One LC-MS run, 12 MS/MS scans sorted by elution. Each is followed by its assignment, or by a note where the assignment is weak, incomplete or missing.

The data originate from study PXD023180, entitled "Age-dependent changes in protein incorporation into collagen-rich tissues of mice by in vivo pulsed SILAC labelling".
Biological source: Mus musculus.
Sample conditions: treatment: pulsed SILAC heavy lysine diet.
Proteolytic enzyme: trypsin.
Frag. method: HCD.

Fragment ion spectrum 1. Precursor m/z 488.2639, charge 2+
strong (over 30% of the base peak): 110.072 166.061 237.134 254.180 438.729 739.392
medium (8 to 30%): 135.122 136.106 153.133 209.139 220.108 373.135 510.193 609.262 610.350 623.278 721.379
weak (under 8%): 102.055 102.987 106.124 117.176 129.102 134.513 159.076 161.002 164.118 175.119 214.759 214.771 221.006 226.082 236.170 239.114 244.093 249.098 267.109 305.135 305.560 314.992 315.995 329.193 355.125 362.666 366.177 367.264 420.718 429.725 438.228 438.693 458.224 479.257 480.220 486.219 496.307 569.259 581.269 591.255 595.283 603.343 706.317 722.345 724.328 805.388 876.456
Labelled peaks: {"153.13": "y1 +K(+6)", "254.18": "y2 +T", "367.26": "y3 +I", "496.31": "y4 +E", "610.35": "y5 +N", "739.39": "y6 +E", "876.46": "y7 +H", "438.73": "y7(2+)", "237.13": "b2 +VH", "366.18": "b3 +E", "480.22": "b4 +N", "609.26": "b5 +E", "305.14": "b5(2+)", "722.35": "b6 +I", "135.12": "y1-18", "136.11": "y1-17", "236.17": "y2-18", "721.38": "y6-18", "429.73": "y7-18(2+)", "591.26": "b5-18", "805.39": "b7-18", "209.14": "a2", "581.27": "a5", "479.26": "prec-18(2+)", "226.08": "int EN-18", "239.11": "int HE-28", "244.09": "int EN", "249.10": "int HE-18", "267.11": "int HE", "355.13": "int ENE-18", "373.14": "int ENE", "458.22": "int NEIT", "486.22": "int ENEI", "510.19": "int HENE", "102.06": "E immonium", "110.07": "H immonium"}
Sequence: VHENEITK(+6) - confident
Calculated mass: 974.5128 Da; Intensity explained: 80%; Organism: Mus musculus

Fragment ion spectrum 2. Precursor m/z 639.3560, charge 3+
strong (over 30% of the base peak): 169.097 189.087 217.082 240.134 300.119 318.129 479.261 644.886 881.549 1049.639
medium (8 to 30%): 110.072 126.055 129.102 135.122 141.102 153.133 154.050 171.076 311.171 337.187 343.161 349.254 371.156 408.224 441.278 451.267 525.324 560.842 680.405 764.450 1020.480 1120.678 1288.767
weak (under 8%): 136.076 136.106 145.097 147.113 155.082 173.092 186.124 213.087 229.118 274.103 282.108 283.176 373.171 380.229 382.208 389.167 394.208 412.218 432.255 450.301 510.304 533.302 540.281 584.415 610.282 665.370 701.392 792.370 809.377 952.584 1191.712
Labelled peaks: {"153.13": "y1 +K(+6)", "349.25": "y3 +PV", "450.30": "y4 +T", "584.42": "y5 +K(+6)", "881.55": "y8 +PAE", "441.28": "y8(2+)", "952.58": "y9 +A", "1049.64": "y10 +P", "525.32": "y10(2+)", "1120.68": "y11 +A", "560.84": "y11(2+)", "1191.71": "y12 +A", "1288.77": "y13 +P", "644.89": "y13(2+)", "680.41": "y14(2+) +A", "764.45": "y16(2+) +PA", "217.08": "b2 +SE", "318.13": "b3 +T", "389.17": "b4 +A", "135.12": "y1-18", "136.11": "y1-17", "300.12": "b3-18", "371.16": "b4-18", "610.28": "b7-18", "189.09": "a2", "141.10": "int AP-28", "145.10": "int TA-28", "155.08": "int TA-18", "169.10": "int AP", "173.09": "int TA", "240.13": "int APA", "311.17": "int APAA", "337.19": "int PAAP", "408.22": "int PAAPA", "432.26": "int PAEK(+6)", "479.26": "int PAAPAA", "533.30": "int PAEK(+6)T"}
Sequence: SETAPAAPAAPAPAEK(+6)TPVK(+6) - confident
Calculated mass: 1915.0453 Da; Intensity explained: 83%; Organism: Mus musculus

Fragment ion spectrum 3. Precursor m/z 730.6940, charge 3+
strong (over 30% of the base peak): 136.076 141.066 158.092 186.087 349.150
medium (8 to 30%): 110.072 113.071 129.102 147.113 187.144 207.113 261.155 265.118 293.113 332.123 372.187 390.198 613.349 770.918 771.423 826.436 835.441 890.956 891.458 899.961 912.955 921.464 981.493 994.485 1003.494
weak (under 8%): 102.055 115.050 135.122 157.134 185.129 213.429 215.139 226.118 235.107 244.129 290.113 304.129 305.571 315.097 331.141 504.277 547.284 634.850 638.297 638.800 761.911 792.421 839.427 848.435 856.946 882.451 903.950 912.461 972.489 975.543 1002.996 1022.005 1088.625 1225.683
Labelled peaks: {"147.11": "y1 +K", "261.16": "y2 +N", "390.20": "y3 +E", "547.28": "y4 +R(cit)", "634.85": "y10(2+)", "792.42": "y13(2+) +SLD", "856.95": "y14(2+) +E", "921.46": "y15(2+) +E", "1003.00": "y16(2+) +Y", "186.09": "b2 +NA", "349.15": "b3 +Y", "129.10": "y1-18", "244.13": "y2-17", "372.19": "y3-18", "848.44": "y14-17(2+)", "912.46": "y15-18(2+)", "912.96": "y15-17(2+)", "994.49": "y16-17(2+)", "331.14": "b3-18", "332.12": "b3-17", "158.09": "a2", "187.14": "int TL-28", "207.11": "int AY-28", "215.14": "int TL", "235.11": "int AY", "265.12": "int YE-28", "293.11": "int YE", "102.06": "E immonium", "110.07": "H immonium", "136.08": "Y immonium", "1003.49": "y16(2+) iso1"}
Sequence: NAYEESLDHLETLKR(cit)ENK - fairly confident
Calculated mass: 2189.0600 Da; Intensity explained: 66%; Organism: Mus musculus

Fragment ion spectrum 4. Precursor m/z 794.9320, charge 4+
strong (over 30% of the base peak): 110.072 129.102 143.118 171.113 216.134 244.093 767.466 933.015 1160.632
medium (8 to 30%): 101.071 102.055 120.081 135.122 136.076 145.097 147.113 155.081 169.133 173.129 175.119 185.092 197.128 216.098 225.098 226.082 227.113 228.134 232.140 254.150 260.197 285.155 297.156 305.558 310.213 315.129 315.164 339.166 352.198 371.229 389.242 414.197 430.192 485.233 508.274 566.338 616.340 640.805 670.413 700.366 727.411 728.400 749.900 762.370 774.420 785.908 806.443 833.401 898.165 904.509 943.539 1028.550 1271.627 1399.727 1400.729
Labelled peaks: {"147.11": "y1 +K", "260.20": "y2 +L", "389.24": "y3 +E", "670.41": "y6 +PAI", "767.47": "y7 +P", "1028.55": "y9 +TC(cam)", "1271.63": "y11 +DQ", "1399.73": "y12 +K", "700.37": "y12(2+)", "749.90": "y13(2+) +V", "806.44": "y14(2+) +I", "904.51": "y16(2+) +PV", "933.02": "y17(2+) +G", "1160.63": "y22(2+)", "171.11": "b2 +AV", "285.16": "b3 +N", "414.20": "b4 +E", "485.23": "b5 +A", "129.10": "y1-18", "371.23": "y3-18", "143.12": "a2", "228.13": "int AGV", "254.15": "int VGP", "310.21": "int PVI", "315.13": "int NEA", "315.16": "int AGVS", "508.27": "int PPAIE", "101.07": "Q immonium", "102.06": "E immonium", "1400.73": "y12 iso1"}
Sequence: AVNEAGVSKPSATVGPVIVKDQTC(cam)PPAIELK via the M+1 peak - confident
Calculated mass: 3174.6958 Da; Intensity explained: 54%; Organism: Mus musculus

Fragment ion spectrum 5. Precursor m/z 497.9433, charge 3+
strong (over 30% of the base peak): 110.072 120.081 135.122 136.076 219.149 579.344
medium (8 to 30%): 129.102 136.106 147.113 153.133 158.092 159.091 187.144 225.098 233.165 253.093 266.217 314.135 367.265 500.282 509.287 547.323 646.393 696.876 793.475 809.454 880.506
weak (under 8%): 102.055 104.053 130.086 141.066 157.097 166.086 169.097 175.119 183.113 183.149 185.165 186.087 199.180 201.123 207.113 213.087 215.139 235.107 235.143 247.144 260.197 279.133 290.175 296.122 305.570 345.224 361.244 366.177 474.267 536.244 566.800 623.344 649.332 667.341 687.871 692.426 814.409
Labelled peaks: {"153.13": "y1 +K(+6)", "266.22": "y2 +L", "367.27": "y3 +T", "579.34": "y5 +PD", "290.18": "y5(2+)", "692.43": "y6 +L", "793.48": "y7 +T", "880.51": "y8 +S", "509.29": "y9(2+) +H", "566.80": "y10(2+) +D", "623.34": "y11(2+) +L", "696.88": "y12(2+) +F", "247.14": "b2 +VF", "135.12": "y1-18", "136.11": "y1-17", "500.28": "y9-18(2+)", "687.87": "y12-18(2+)", "219.15": "a2", "187.14": "int TL-28", "213.09": "int PD", "215.14": "int TL", "225.10": "int HS", "253.09": "int DH", "296.12": "int PDT-18", "314.14": "int PDT", "366.18": "int LDH", "110.07": "H immonium", "120.08": "F immonium"}
Sequence: VFLDHSTLPDTLK(+6) - confident
Calculated mass: 1490.8076 Da; Intensity explained: 62%; Organism: Mus musculus

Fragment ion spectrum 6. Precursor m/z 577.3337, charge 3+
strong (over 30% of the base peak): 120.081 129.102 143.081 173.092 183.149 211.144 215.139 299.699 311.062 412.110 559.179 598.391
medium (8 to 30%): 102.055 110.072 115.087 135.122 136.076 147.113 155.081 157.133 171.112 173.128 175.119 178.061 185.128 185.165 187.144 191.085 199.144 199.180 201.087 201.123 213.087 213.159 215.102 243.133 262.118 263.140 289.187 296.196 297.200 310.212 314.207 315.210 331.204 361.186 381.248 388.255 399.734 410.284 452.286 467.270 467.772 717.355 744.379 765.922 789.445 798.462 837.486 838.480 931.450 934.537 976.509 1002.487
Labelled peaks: {"147.11": "y1 +K", "289.19": "y3 +AA", "388.26": "y4 +V", "598.39": "y6 +PI", "299.70": "y6(2+)", "129.10": "y1-18", "201.12": "y2-17", "717.36": "b6-17", "931.45": "b8-17", "1002.49": "b9-17", "310.21": "int PIV", "381.25": "int PIVA", "452.29": "int PIVAA", "136.08": "Y immonium"}
Sequence: KGYDLR(cit)VDAIPIVAAK - doubtful

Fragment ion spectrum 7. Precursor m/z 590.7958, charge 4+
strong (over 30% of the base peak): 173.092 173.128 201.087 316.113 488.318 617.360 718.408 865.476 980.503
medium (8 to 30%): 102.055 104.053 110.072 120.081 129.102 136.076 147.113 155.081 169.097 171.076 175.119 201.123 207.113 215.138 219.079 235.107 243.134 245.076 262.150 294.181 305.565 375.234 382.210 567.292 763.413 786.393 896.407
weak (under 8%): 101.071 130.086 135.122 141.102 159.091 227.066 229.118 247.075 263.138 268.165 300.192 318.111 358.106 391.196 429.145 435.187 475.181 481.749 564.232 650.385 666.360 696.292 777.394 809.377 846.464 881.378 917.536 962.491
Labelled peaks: nothing assigned
Sequence: unidentified

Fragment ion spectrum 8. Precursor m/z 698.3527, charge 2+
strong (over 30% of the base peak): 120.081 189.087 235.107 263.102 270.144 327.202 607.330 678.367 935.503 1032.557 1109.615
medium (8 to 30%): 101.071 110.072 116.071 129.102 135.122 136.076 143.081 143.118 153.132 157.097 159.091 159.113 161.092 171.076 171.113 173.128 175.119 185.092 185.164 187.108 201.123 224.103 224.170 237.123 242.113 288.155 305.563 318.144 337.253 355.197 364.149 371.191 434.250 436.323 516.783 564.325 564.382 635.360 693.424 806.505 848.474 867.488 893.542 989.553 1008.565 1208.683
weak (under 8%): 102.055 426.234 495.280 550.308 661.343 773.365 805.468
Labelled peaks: {"175.12": "y1 +R", "550.31": "y4 +AFR(cit)", "607.33": "y5 +G", "678.37": "y6 +A", "848.47": "y8 +GI", "935.50": "y9 +S", "1032.56": "y10 +P", "516.78": "y10(2+)", "263.10": "b2 +DF", "364.15": "b3 +T", "661.34": "y6-17", "235.11": "a2", "224.10": "int PSG-18", "242.11": "int PSG", "355.20": "int PSGI", "426.23": "int PSGIA", "120.08": "F immonium"}
Sequence: DFTPSGIAGAFR(cit)R - fairly confident
Calculated mass: 1394.6943 Da; Intensity explained: 43%; Organism: Mus musculus

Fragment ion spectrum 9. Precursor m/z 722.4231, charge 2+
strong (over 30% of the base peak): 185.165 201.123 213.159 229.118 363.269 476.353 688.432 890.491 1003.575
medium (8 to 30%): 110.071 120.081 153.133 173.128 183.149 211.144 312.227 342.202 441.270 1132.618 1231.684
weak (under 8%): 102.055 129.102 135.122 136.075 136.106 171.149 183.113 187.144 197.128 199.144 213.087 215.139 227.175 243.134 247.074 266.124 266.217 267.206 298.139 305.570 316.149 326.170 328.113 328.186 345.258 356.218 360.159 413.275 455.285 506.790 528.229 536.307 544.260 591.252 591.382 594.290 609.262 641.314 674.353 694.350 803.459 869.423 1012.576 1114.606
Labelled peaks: {"153.13": "y1 +K(+6)", "266.22": "y2 +L", "363.27": "y3 +P", "476.35": "y4 +L", "591.38": "y5 +D", "688.43": "y6 +P", "803.46": "y7 +D", "890.49": "y8 +S", "1003.58": "y9 +I", "1132.62": "y10 +E", "1231.68": "y11 +V", "213.16": "b2 +LV", "312.23": "b3 +V", "441.27": "b4 +E", "135.12": "y1-18", "136.11": "y1-17", "345.26": "y3-18", "1114.61": "y10-18", "185.17": "a2", "413.28": "a4", "171.15": "int VV-28", "173.13": "int IS-28", "183.11": "int IS-18", "183.15": "int LP-28", "199.14": "int VV", "201.12": "int IS", "211.14": "int LP", "213.09": "int DP", "215.14": "int EI-28", "229.12": "int VE", "243.13": "int EI", "298.14": "int ISD-18", "316.15": "int ISD", "326.17": "int PDL", "328.11": "int DPD", "328.19": "int VVE", "342.20": "int VEI", "536.31": "int PDLPL", "102.06": "E immonium"}
Sequence: LVVEISDPDLPLK(+6) - confident
Calculated mass: 1442.8328 Da; Intensity explained: 87%; Organism: Mus musculus

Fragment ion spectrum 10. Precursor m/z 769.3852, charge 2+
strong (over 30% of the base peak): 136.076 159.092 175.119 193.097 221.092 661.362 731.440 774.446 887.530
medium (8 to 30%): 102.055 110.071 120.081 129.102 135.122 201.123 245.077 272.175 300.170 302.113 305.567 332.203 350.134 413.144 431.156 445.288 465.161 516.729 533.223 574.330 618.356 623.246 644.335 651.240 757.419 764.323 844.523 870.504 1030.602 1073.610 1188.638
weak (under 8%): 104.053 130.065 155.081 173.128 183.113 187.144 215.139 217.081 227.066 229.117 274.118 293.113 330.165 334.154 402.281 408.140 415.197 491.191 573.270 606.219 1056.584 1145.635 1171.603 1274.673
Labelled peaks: {"175.12": "y1 +R", "332.20": "y2 +R(cit)", "445.29": "y3 +I", "574.33": "y4 +E", "661.36": "y5 +S", "774.45": "y6 +L", "887.53": "y7 +L", "1073.61": "y8 +W", "1188.64": "y9 +D", "221.09": "b2 +GY", "350.13": "b3 +E", "465.16": "b4 +D", "651.24": "b5 +W", "764.32": "b6 +L", "644.34": "y5-17", "757.42": "y6-17", "870.50": "y7-17", "1056.58": "y8-17", "1171.60": "y9-17", "193.10": "a2", "623.25": "a5", "173.13": "int LS-28", "183.11": "int LS-18", "201.12": "int LS", "217.08": "int SE", "227.07": "int ED-18", "245.08": "int ED", "272.18": "int WL-28", "274.12": "int DW-28", "293.11": "int YE", "300.17": "int WL", "302.11": "int DW", "330.17": "int LSE", "408.14": "int YED", "413.14": "int EDW-18", "415.20": "int DWL", "431.16": "int EDW", "102.06": "E immonium", "136.08": "Y immonium", "159.09": "W immonium"}
Sequence: GYEDWLLSEIR(cit)R - fairly confident
Calculated mass: 1536.7573 Da; Intensity explained: 75%; Organism: Mus musculus

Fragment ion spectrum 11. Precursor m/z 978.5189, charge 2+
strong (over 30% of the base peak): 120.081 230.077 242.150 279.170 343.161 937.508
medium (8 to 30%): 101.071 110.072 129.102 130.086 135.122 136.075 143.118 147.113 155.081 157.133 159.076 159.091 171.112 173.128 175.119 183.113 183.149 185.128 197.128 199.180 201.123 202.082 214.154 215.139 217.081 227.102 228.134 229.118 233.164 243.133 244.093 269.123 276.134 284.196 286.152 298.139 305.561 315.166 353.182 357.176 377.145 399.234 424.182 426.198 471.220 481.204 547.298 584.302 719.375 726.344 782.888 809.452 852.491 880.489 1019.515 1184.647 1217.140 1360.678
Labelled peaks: {"279.17": "y2 +FL", "1019.52": "y9", "286.15": "b2 +ER", "399.23": "b3 +I", "809.45": "b7", "880.49": "b8 +A", "937.51": "b9 +G", "1360.68": "b13", "782.89": "b15(2+) +FG", "269.12": "b2-17", "852.49": "a8", "242.15": "int LAG", "298.14": "int PEA", "377.15": "int NDF", "424.18": "int PPND", "120.08": "F immonium"}
Sequence: ERIPEALAGPPNDFGLFL - fairly confident
Calculated mass: 1955.0153 Da; Intensity explained: 37%; Organism: Mus musculus

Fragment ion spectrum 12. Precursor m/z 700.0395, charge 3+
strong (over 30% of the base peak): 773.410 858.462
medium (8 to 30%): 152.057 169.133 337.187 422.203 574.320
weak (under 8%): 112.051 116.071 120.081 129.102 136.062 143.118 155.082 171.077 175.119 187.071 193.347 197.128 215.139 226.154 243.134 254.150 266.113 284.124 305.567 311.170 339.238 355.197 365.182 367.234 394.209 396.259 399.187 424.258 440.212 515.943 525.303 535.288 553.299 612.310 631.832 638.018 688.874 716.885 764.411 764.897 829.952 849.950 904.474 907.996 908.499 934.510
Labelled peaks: {"175.12": "y1 +R", "934.51": "y10", "574.32": "y12(2+) +GR", "631.83": "y13(2+) +D", "716.89": "y15(2+) +GI", "773.41": "y16(2+) +P(ox)", "829.95": "y17(2+) +L", "858.46": "y18(2+) +G", "908.00": "y19(2+) +V", "638.02": "y20(3+) +P", "187.07": "b2 +EG", "284.12": "b3 +P", "440.21": "b5 +VG", "553.30": "b6 +L", "849.95": "b18(2+)", "764.41": "y16-18(2+)", "764.90": "y16-17(2+)", "266.11": "b3-18", "365.18": "b4-18", "422.20": "b5-18", "535.29": "b6-18", "525.30": "a6", "155.08": "int GP", "169.13": "int PV-28", "171.08": "int P(ox)G", "197.13": "int PV", "254.15": "int GPV", "311.17": "int GPVG", "367.23": "int PVGL", "399.19": "int P(ox)GID", "612.31": "int P(ox)GIDGR", "908.50": "y19(2+) iso1"}
Sequence: EGPVGLP(ox)GIDGRP(ox)GPIGPAGPR - tentative; else EGPVGLP(ox)GIDGRPGPIGP(ox)AGPR - doubtful
The fragments leave the site open.